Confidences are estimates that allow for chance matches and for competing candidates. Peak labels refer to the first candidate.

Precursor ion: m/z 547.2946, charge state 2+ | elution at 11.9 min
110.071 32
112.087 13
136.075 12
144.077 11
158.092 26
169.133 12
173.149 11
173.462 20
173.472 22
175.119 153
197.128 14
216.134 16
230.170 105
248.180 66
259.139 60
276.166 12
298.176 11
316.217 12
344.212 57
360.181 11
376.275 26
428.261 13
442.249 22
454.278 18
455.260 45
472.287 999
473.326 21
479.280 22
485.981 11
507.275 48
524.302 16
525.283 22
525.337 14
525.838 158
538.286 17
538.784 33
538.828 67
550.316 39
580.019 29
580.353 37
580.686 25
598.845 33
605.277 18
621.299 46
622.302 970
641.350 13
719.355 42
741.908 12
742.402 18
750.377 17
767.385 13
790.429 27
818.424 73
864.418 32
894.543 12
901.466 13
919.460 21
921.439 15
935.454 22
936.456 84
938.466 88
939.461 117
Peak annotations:
175.12 → y1 +R
276.17 → y2 +T
472.29 → y4 +PV
750.38 → y6 +YD
344.21 → b1 +[TMT6plex]-N
507.28 → b2 +Y
622.30 → b3 +D
719.36 → b4 +P
818.42 → b5 +V
158.09 → y1-NH3
259.14 → y2-NH3
454.28 → y4-H2O
455.26 → y4-NH3
605.28 → b3-NH3
901.47 → b6-H2O
316.22 → a1
479.28 → a2
790.43 → a5
538.29 → precursor-H2O++
538.78 → precursor-NH3++
169.13 → internal-PV-CO
197.13 → internal-PV
298.18 → internal-PVT
112.09 → imm. R-NH3
136.08 → imm. Y
230.17 → tag ion
Suggested sequence: [TMT6plex]-NYDPVTR
Chance of being right: 0.99
Mods: a TMT 6/10/11-plex tag on the N-terminus; Theoretical neutral mass: 1092.5767 Da; Precursor mass error: -1.8 ppm; Backbone bonds with an ion: 6 of 6; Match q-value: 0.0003

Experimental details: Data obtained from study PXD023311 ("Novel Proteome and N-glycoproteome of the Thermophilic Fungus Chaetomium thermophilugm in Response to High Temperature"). Taxon: Thermochaetoides thermophila. Sample conditions: strain: CGMCC 3.17990; material: mycelium; medium: CCM medium; time: 3 days growth; temperature: 30, 50 and 55 °C mixed in one TMT set; fraction: 13. Proteins were proteolysed with trypsin. The mass spectrometer used was Q Exactive Plus, with HCD as the fragmentation method.